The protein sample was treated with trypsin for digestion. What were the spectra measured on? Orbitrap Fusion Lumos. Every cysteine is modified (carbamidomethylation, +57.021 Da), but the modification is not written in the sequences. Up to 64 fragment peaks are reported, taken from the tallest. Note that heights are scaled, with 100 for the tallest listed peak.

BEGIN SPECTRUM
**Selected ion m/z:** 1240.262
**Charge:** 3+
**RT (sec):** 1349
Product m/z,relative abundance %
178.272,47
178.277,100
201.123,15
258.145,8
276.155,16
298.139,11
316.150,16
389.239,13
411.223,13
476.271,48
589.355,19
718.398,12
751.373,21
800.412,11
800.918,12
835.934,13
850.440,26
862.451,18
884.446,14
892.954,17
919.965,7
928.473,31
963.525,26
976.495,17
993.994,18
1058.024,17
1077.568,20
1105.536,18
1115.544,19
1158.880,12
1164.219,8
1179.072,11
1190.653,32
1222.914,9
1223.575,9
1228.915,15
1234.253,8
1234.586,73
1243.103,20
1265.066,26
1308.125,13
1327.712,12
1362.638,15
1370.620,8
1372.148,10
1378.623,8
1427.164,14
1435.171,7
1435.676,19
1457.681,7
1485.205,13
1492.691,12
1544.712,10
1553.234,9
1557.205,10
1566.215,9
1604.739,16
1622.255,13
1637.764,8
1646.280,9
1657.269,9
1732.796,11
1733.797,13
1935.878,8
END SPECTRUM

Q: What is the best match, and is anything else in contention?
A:
  DISIANHVINIHTGNANAMQNQQEENGSEISIEK - confident

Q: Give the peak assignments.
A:
| m/z | ion |
|---|---|
| 201.123 | a2 |
| 258.145 | y2-18 |
| 276.155 | y2 |
| 298.139 | b3-18 |
| 316.150 | b3 |
| 389.239 | y3 |
| 411.223 | b4-18 |
| 476.271 | y4 |
| 589.355 | y5 |
| 718.398 | y6 |
| 751.373 | b7 |
| 800.412 | b15^2 |
| 800.918 | b15^2 isotope |
| 835.934 | b16^2 |
| 850.440 | b8 |
| 862.451 | y8 |
| 884.446 | b17-17^2 |
| 892.954 | b17^2 |
| 919.965 | b18-17^2 |
| 928.473 | b18^2 |
| 963.525 | b9 |
| 976.495 | y9 |
| 993.994 | b19^2 |
| 1058.024 | b20^2 |
| 1077.568 | b10 |
| 1105.536 | y10 |
| 1164.219 | y32^3 |
| 1179.072 | b22^2 |
| 1190.653 | b11 |
| 1234.253 | p-18^3 |
| 1234.586 | y11 |
| 1243.103 | b23^2 |
| 1265.066 | y23^2 |
| 1327.712 | b12 |
| 1362.638 | y12 |
| 1372.148 | b25^2 |
| 1378.623 | y25^2 |
| 1435.171 | y26^2 |
| 1435.676 | y26^2 isotope |
| 1457.681 | b27^2 |
| 1492.691 | b28-17^2 |
| 1544.712 | y28-17^2 |
| 1553.234 | y28^2 |
| 1557.205 | b29-17^2 |
| 1604.739 | y14 |
| 1622.255 | b30^2 |
| 1657.269 | b31-17^2 |
| 1732.796 | y15 |
| 1733.797 | y15 isotope |